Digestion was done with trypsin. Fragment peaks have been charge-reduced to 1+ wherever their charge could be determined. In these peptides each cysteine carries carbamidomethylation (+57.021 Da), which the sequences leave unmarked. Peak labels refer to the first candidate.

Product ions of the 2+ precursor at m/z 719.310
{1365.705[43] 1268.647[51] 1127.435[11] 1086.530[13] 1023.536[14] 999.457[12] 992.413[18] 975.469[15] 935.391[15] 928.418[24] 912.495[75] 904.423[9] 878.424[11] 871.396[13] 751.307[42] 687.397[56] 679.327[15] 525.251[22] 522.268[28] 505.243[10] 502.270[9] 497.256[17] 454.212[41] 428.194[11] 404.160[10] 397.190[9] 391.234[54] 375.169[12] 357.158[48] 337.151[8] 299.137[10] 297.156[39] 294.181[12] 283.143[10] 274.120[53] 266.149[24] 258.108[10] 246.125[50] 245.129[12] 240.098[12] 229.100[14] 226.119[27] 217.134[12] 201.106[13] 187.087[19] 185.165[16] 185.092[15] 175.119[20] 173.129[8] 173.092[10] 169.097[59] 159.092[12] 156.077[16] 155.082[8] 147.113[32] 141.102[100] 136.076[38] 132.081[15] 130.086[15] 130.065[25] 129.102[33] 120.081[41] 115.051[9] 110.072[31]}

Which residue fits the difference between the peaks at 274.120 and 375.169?
Gap: 101.049 | Match: threonine (T) | Residue mass: 101.048

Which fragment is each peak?
156.077 y1 +H, 404.160 y3 +M(ox)T, 751.307 y6 +PSY, 935.391 y8 +PS, 992.413 y9 +G, 274.120 b2 +SW, 375.169 b3 +T, 871.396 b9, 928.418 y9-CH4SO, 999.457 y10-CH4SO, 357.158 b3-H2O, 428.194 b4-H2O, 246.125 a2, 226.119 int(AGP), 110.072 imm(H), 136.076 imm(Y), 159.092 imm(W)

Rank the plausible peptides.
SWTAGPSPSYM(ox)TH (confidence 99%)

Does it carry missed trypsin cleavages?
The peptide contains none.

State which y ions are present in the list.
y1, y3, y6, y8 and y9.

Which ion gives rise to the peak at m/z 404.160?
Identity of m/z 404.160: y3 - the last 3 residues (MTH), charge 1+.